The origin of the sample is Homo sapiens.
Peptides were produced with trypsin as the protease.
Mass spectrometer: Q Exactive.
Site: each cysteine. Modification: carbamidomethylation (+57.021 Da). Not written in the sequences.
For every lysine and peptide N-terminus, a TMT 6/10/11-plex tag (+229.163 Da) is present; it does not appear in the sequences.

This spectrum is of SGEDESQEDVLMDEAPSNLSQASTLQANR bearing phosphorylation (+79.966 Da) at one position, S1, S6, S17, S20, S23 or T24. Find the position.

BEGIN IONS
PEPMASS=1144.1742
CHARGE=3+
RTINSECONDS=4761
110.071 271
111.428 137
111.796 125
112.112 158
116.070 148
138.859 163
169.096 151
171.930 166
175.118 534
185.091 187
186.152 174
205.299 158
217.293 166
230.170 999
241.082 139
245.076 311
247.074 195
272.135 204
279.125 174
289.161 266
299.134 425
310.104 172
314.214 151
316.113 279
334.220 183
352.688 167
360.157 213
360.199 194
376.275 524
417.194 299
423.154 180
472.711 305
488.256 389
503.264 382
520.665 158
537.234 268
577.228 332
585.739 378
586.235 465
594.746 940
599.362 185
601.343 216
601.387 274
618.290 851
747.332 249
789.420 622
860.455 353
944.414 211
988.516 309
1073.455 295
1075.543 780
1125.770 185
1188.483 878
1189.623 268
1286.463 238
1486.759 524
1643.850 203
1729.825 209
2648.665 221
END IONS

What is seen for b3 at 503.264, b4 at 618.290 and b5 at 747.332 fits S6 and does not fit S1. Localization to S6 is in line with b9 at 1286.463 and y14 at 1486.759; localization to S17 is not. Localization to S6 is in line with y10 at 1075.543, b9 at 1286.463 and y14 at 1486.759; localization to S20 is not. The peptide is SGEDES(ph)QEDVLMDEAPSNLSQASTLQANR; the site is S6.

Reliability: high, 99%
Interpreted peaks:
- cleaved tag, 230.170
- b9-H3PO4, 1188.483
- b4, 618.290
- y10, 1075.543
- y7, 789.420
- y1, 175.118
- y14, 1486.759
- int. PSN, 299.134
- y4, 488.256
- b3, 503.264
- y8, 860.455
- int. ED, 245.076
- y9, 988.516
- b8-H3PO4, 1073.455
- int. DEA, 316.113
- y2, 289.161
- b5, 747.332
- b9, 1286.463
- y5, 601.343
- int. LMD, 360.157
- b7-H3PO4, 944.414
- y2-NH3, 272.135
- int. MD, 247.074
- y3, 360.199
- int. PS, 185.091
- int. AP, 169.096